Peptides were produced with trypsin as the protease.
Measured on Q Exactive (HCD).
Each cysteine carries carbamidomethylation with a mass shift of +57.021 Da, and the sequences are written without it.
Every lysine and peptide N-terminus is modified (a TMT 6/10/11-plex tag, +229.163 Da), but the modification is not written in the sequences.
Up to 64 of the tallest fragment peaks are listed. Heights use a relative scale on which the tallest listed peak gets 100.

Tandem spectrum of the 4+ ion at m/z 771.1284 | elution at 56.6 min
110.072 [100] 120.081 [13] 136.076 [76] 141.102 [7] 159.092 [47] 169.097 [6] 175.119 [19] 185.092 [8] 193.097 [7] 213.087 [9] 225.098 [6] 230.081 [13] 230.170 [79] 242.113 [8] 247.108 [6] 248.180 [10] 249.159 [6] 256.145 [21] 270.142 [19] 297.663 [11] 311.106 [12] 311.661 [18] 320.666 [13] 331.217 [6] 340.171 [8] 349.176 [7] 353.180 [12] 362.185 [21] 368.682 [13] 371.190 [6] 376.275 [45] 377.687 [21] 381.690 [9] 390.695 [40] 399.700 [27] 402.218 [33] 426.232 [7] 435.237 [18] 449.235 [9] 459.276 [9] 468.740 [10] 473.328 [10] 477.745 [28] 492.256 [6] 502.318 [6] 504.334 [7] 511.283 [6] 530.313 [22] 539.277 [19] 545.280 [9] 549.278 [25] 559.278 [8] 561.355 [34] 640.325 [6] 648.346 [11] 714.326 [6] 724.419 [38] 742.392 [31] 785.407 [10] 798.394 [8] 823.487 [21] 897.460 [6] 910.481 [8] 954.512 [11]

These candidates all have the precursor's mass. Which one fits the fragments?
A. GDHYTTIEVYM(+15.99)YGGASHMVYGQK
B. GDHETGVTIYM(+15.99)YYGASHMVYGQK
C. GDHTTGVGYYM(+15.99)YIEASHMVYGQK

Candidate C.

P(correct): 95%
Ions assigned: imm(H) at 110.072 | imm(Y) at 136.076 | internal SH at 225.098 | tag ion at 230.170 | b3++ at 270.142 | internal YM(+15.99) at 311.106 | b4-H2O++ at 311.661 | b4++ at 320.666 | b5-H2O++ at 362.185 | b5++ at 371.190 | y1 at 376.275 | b6-H2O++ at 390.695 | b6++ at 399.700 | b2 at 402.218 | b7++ at 449.235 | b8-H2O++ at 468.740 | b8++ at 477.745 | y2 at 504.334 | a3 at 511.283 | b3 at 539.277 | b9++ at 559.278 | y3 at 561.355 | b4 at 640.325 | b11++ at 714.326 | y4 at 724.419 | b6 at 798.394 | y5 at 823.487 | b7 at 897.460